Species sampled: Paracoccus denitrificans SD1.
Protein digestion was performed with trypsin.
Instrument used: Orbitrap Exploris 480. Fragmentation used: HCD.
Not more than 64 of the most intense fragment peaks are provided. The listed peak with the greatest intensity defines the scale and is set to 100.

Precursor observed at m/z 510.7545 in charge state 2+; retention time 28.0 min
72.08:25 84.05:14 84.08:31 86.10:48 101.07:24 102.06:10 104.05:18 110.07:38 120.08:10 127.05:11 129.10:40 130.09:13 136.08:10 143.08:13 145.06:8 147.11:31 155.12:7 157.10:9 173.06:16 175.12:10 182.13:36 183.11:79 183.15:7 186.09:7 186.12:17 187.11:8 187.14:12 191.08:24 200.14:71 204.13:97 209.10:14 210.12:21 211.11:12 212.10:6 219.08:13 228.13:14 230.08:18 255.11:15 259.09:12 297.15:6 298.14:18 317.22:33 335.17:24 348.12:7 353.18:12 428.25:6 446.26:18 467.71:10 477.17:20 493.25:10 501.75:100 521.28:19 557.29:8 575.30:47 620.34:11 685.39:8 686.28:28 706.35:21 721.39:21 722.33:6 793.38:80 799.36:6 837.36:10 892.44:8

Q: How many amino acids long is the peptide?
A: 9 residues in total.

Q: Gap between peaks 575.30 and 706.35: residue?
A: The match is methionine (M): gap 131.05, residue mass 131.04.

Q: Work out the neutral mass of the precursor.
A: It is 1019.494 Da, since (m/z − 1.00728) × 2 gives that value.

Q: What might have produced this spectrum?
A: QVSMEEIGK (confidence 99%)

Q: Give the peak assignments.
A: [(147.11, "y(1)"), (204.13, "y(2)"), (317.22, "y(3)"), (446.26, "y(4)"), (575.30, "y(5)"), (706.35, "y(6)"), (793.38, "y(7)"), (892.44, "y(8)"), (228.13, "b(2)"), (129.10, "y(1)-H2O"), (130.09, "y(1)-NH3"), (186.12, "y(2)-H2O"), (187.11, "y(2)-NH3"), (428.25, "y(4)-H2O"), (557.29, "y(5)-H2O"), (210.12, "b(2)-H2O"), (211.11, "b(2)-NH3"), (297.15, "b(3)-H2O"), (298.14, "b(3)-NH3"), (686.28, "b(6)-H2O"), (799.36, "b(7)-H2O"), (101.07, "a(1)"), (200.14, "a(2)"), (501.75, "parent-H2O²⁺"), (191.08, "internal SM-CO"), (219.08, "internal SM"), (259.09, "internal EE"), (348.12, "internal SME"), (477.17, "internal SMEE"), (72.08, "immonium V"), (84.05, "immonium E-H2O"), (84.08, "immonium K-NH3"), (86.10, "immonium L/I"), (102.06, "immonium E"), (104.05, "immonium M")]

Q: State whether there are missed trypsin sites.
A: None present.